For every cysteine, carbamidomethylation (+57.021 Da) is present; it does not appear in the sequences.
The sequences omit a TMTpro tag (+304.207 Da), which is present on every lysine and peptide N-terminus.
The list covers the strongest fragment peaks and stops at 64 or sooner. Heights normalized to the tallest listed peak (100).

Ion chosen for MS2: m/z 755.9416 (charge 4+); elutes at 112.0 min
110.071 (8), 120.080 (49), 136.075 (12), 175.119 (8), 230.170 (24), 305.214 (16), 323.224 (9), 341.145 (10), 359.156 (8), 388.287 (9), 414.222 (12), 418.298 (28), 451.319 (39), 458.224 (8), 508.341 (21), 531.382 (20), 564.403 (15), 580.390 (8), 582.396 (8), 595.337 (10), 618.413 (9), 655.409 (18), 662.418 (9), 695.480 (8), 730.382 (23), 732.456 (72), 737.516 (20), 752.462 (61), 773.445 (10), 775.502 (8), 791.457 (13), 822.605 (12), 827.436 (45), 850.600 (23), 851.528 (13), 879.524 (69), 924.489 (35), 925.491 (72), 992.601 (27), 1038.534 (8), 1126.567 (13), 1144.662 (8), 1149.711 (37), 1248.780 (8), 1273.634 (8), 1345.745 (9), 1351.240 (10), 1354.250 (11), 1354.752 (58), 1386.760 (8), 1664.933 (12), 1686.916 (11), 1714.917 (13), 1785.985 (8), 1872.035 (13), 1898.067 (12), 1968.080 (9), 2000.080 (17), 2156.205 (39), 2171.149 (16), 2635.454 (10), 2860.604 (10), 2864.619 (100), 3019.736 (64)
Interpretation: KLPSDVTEGEVISLGLPFGK with a sodium ion in place of a proton (+21.982 Da); the site is not settled, highly likely, 90%
Source protein: Polypyrimidine tract-binding protein 1 (Ptbp1, P17225)
Residues: 64-83
Measured neutral mass: 3019.737 Da
Marked peaks: 120.080 -> immonium F, 305.214 -> cleaved tag, 451.319 -> y1, 508.341 -> y2, 655.409 -> y3, 737.516 -> b1, 752.462 -> y4, 822.605 -> a2, 850.600 -> b2, 1149.711 -> b5, 1248.780 -> b6, 1686.916 -> b10, 1785.985 -> b11, 1872.035 -> y15, 1968.080 -> b13-H2O, 2156.205 -> b15, 2171.149 -> y18

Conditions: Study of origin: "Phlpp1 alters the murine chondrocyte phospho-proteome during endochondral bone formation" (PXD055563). Source species: Mus musculus. Protease for the digest: trypsin. Measurements were performed with Orbitrap Fusion Lumos as the instrument.